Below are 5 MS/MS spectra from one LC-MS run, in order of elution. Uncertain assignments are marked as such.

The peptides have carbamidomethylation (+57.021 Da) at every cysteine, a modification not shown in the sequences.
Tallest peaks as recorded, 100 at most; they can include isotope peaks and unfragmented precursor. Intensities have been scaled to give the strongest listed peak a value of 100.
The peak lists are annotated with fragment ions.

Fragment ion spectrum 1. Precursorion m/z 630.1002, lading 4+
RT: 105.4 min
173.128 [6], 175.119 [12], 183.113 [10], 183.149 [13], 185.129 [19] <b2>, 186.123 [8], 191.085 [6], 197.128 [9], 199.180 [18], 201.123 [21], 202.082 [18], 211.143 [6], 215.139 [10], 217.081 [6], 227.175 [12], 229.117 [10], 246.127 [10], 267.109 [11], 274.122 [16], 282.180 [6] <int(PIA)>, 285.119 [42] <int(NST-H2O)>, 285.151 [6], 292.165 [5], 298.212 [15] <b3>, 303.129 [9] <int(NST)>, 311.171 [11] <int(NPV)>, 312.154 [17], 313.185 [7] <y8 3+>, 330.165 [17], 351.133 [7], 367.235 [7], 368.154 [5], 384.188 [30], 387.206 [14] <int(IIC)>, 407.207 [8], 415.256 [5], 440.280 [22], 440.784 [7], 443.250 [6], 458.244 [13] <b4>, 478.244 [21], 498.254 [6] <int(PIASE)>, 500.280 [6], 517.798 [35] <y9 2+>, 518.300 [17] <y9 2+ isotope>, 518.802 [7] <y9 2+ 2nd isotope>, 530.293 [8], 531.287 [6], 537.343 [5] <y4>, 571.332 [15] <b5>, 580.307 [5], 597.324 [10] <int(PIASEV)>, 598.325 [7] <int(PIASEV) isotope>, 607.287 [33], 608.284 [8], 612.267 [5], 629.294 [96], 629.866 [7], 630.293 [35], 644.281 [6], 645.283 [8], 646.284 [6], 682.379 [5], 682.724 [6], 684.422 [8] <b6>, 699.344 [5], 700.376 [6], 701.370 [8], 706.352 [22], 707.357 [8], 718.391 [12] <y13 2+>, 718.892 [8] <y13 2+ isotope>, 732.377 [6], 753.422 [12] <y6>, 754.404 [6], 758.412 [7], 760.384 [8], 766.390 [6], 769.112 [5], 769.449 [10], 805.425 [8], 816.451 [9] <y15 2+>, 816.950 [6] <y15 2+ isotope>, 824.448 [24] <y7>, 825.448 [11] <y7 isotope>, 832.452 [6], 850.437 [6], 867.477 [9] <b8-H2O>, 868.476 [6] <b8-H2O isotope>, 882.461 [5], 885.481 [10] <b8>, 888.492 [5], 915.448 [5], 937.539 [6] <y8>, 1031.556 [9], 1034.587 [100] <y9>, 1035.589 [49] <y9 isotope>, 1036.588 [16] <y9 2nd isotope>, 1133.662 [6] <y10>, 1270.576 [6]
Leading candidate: AIICIISNPVNSTVPIASEVYKK picked at isotope +1
Reliability: almost certain
Mods: only the fixed ones | Chemical formula: C113H190N28O34S | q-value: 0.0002

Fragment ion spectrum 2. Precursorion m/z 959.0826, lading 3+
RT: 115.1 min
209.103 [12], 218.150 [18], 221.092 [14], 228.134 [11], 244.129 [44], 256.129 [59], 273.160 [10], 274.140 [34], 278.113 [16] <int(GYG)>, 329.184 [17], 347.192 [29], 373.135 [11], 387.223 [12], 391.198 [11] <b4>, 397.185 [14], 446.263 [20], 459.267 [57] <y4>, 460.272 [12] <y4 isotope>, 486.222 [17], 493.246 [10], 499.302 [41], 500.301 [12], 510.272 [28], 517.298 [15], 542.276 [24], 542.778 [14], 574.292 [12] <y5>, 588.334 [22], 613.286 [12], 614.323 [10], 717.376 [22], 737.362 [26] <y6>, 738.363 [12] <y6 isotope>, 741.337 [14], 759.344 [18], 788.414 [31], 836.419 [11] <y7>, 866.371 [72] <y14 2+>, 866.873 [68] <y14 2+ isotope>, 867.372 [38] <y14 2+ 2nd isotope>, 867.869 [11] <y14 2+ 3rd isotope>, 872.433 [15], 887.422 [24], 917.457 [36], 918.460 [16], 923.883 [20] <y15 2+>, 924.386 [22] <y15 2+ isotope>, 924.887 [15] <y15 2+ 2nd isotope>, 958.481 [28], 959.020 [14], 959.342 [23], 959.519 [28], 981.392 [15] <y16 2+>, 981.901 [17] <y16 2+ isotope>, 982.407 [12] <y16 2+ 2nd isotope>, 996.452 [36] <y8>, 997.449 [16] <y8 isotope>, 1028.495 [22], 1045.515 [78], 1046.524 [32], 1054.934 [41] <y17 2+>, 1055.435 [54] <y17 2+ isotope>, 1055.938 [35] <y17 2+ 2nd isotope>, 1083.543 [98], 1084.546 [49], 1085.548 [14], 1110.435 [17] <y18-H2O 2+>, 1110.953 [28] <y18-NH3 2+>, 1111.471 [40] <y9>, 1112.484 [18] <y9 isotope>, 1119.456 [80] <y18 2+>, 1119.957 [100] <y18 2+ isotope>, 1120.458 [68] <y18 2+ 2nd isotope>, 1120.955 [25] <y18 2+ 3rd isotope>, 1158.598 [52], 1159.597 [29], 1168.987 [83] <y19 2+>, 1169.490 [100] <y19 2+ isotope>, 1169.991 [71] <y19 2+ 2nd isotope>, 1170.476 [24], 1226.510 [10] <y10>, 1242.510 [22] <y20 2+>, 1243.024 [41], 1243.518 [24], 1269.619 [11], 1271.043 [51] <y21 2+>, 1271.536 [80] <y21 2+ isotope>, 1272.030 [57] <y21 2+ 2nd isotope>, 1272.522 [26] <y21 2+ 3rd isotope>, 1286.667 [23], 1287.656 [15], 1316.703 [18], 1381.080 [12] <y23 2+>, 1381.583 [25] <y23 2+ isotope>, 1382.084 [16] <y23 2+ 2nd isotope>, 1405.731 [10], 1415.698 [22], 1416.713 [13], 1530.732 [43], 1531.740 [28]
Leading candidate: LGYGFVEFDDYRDADDCVYDLNGR picked at isotope +1
Reliability: almost certain
Mods: only the fixed ones | Chemical formula: C126H176N32O44S | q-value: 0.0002 | Taxon: Nematostella vectensis

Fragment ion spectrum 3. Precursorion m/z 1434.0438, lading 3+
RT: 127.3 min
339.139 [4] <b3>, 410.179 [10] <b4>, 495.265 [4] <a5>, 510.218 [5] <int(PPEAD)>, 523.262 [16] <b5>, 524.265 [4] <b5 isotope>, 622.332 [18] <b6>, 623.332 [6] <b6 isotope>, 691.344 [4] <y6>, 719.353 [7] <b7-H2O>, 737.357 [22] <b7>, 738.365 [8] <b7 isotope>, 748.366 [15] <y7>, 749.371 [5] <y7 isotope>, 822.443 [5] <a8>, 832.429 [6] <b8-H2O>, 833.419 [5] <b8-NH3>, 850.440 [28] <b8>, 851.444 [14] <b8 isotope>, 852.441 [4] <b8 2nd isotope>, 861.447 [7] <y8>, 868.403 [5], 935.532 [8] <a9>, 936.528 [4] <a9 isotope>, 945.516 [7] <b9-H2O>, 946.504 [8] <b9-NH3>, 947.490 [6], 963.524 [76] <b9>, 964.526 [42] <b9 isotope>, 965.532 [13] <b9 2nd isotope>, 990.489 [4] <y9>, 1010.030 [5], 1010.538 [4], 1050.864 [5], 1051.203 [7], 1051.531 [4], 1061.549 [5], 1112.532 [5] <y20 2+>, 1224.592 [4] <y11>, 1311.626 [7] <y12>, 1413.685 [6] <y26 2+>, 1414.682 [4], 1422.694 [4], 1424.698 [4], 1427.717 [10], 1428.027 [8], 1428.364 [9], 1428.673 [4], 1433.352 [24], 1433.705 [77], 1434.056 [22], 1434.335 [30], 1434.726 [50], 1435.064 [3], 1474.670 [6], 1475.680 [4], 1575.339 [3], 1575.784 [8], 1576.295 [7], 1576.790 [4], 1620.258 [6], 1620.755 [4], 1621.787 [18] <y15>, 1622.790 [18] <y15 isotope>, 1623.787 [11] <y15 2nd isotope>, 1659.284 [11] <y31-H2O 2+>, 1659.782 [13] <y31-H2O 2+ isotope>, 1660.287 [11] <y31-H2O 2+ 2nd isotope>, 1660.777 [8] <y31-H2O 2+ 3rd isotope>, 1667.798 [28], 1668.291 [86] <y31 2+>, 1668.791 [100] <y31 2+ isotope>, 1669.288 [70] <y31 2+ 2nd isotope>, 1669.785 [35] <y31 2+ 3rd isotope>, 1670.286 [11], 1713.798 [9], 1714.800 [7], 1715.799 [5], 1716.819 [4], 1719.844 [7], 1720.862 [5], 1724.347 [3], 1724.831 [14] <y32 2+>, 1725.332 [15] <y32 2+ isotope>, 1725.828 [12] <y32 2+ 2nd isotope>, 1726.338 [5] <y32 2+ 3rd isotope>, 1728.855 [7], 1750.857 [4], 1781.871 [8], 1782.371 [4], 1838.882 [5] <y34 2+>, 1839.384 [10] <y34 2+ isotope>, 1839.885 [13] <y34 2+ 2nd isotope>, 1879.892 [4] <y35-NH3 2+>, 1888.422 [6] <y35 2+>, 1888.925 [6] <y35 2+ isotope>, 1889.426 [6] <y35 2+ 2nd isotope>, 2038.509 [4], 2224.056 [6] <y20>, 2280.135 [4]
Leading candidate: HSNALVDILPPEADSSIAMLTN[Deamidated]EEKPNVSYAEIGGMDIQK picked at isotope +2
Reliability: more likely than not
Alternative assignments: HSNALVDILPPEADSSIAMLTNEEKPN[Deamidated]VSYAEIGGMDIQK picked at isotope +2 (less likely)

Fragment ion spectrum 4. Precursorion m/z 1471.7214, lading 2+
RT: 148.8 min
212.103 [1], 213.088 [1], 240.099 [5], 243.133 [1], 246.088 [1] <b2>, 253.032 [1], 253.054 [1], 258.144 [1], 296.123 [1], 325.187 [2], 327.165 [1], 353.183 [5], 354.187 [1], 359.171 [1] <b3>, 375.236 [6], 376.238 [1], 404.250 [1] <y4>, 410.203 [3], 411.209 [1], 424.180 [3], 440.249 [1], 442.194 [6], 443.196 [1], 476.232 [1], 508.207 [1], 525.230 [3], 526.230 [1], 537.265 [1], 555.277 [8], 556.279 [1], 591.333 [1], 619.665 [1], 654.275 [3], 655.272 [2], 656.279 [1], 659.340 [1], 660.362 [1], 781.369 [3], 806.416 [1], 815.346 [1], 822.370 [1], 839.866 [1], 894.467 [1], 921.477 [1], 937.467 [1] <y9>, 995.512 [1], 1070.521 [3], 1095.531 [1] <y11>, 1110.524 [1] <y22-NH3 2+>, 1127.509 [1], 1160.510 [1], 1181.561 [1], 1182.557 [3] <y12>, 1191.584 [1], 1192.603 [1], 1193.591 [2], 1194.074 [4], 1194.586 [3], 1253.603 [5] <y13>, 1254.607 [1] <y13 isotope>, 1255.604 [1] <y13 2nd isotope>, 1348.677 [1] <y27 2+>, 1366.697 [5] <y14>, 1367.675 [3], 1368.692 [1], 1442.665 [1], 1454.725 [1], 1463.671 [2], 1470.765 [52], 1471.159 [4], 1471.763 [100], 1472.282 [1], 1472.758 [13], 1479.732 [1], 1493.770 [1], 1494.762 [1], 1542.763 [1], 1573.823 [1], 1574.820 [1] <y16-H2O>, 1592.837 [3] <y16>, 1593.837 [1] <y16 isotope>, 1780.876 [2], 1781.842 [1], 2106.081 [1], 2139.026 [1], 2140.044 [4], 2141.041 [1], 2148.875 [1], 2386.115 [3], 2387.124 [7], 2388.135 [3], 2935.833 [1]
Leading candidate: NMITGTSQADCAVLIIASGTGEFEAGISK picked at isotope +1
Reliability: highly likely
Mods: only the fixed ones | Chemical formula: C124H205N33O45S2 | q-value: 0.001

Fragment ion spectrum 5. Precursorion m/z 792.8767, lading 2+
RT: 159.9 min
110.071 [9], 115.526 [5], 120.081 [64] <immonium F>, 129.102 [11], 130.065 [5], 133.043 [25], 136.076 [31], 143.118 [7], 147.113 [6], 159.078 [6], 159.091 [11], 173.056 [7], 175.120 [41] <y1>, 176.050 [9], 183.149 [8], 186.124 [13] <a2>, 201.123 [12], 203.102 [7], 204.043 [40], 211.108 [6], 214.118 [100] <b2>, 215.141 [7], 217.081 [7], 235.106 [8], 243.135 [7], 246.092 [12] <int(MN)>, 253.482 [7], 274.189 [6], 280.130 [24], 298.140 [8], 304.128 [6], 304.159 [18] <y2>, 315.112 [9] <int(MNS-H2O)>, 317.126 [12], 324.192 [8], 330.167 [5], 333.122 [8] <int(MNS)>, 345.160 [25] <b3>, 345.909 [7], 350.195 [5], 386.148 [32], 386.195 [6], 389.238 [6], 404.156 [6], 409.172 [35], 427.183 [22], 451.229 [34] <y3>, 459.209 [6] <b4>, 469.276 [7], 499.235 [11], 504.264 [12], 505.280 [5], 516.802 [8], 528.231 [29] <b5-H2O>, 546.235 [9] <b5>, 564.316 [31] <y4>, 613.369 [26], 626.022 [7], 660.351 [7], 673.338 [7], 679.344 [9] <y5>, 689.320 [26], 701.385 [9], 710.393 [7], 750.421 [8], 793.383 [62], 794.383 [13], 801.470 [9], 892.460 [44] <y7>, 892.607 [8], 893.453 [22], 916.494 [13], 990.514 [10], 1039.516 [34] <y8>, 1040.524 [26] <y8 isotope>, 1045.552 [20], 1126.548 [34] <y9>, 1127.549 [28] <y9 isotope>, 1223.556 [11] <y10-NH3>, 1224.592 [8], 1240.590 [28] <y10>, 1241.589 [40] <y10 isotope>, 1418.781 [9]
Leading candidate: [Carbamyl]-GIMNSFVNDIFER
Reliability: highly likely
Mods: carbamylation on the N-terminus | Chemical formula: C69H105N19O22S | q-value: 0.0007

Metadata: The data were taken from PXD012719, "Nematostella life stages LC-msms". The sample analysed here came from Nematostella vectensis. Enzymatic digestion was performed using trypsin. Fragment spectra were generated by HCD and measured on Q Exactive.